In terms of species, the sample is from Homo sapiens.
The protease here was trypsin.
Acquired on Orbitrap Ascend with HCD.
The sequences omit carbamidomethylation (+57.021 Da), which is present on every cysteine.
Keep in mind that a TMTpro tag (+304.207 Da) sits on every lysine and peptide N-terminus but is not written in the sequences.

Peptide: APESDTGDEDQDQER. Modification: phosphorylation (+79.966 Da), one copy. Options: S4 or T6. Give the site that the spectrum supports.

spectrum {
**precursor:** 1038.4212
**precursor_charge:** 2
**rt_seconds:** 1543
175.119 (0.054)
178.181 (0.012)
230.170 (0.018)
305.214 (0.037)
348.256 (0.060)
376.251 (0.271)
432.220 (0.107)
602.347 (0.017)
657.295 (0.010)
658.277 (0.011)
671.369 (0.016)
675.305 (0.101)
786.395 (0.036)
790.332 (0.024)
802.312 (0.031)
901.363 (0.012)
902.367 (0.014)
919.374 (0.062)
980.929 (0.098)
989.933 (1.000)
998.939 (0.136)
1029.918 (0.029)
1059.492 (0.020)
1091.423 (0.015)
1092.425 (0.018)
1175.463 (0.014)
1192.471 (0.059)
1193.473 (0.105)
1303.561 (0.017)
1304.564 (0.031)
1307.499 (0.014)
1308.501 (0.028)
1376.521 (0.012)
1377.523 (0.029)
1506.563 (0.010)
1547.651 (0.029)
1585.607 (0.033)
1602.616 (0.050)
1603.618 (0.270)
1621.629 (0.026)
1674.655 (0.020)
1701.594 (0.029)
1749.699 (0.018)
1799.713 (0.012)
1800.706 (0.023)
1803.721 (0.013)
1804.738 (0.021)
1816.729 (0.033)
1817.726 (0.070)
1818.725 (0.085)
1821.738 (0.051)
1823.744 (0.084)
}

On the basis of y10 at 1192.471 and y11 at 1307.499, the site that fits is S4, not T6. Localized to S4: APES[+79.9663]DTGDEDQDQER.

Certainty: 99%
Marked peaks: 376.251 b1, 432.220 y3, 675.305 y5, 919.374 y7, 348.256 a1, 1192.471 y10, 175.119 y1, 1602.616 y14-H3PO4, 305.214 cleaved tag, 786.395 b5-H3PO4, 790.332 y6, 1059.492 b8-H3PO4, 1092.425 y9 iso1, 1303.561 b10-H3PO4, 602.347 b3, 671.369 b4-H3PO4, 1091.423 y9, 1307.499 y11, 901.363 y7-H2O, 1376.521 y12-H3PO4, 658.277 y5-NH3, 657.295 y5-H2O